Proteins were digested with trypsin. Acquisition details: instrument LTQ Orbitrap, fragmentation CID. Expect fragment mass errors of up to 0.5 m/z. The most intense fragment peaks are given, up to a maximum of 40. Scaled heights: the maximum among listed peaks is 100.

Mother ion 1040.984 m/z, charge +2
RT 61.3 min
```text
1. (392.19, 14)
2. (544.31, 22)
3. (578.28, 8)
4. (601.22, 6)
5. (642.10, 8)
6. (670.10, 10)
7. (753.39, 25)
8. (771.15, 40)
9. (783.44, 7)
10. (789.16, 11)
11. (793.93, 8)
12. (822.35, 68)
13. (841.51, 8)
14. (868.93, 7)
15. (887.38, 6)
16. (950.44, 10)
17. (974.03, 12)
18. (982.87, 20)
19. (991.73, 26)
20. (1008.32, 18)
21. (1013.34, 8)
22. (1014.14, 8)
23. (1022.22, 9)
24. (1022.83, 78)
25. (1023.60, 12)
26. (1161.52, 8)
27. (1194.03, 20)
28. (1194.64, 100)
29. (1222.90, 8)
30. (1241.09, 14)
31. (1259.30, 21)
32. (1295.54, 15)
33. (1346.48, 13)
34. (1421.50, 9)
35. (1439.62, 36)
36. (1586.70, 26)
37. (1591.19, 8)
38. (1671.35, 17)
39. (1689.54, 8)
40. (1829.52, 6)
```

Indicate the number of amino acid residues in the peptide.
19 residues.

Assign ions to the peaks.
- 392.19: y4+
- 578.28: y6+
- 822.35: y8+
- 950.44: y9+
- 1194.64: y11+
- 1295.54: y12+
- 1439.62: y14+
- 1586.70: y15+
- 793.93: y15++
- 642.10: b5+
- 887.38: b8+
- 1689.54: b15+
- 841.51: y16-H2O++
- 544.31: b5-H3PO4+
- 601.22: b6-H3PO4+
- 789.16: b8-H3PO4+
- 1161.52: b11-H3PO4+
- 991.73: p-H3PO4++

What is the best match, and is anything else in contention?
S[+79.9663]VDIFGSTPFQPFSVSASK
Match probability: 99%

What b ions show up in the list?
b5, b8 and b15.

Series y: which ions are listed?
y4, y6, y8, y9, y11, y12, y14 and y15.

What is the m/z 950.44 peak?
For m/z 950.44, the assignment is y9+: the last 9 residues (QPFSVSASK), charge 1+.

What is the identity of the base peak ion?
Identity of m/z 1194.64: y11+ - the last 11 residues (PFQPFSVSASK), charge 1+.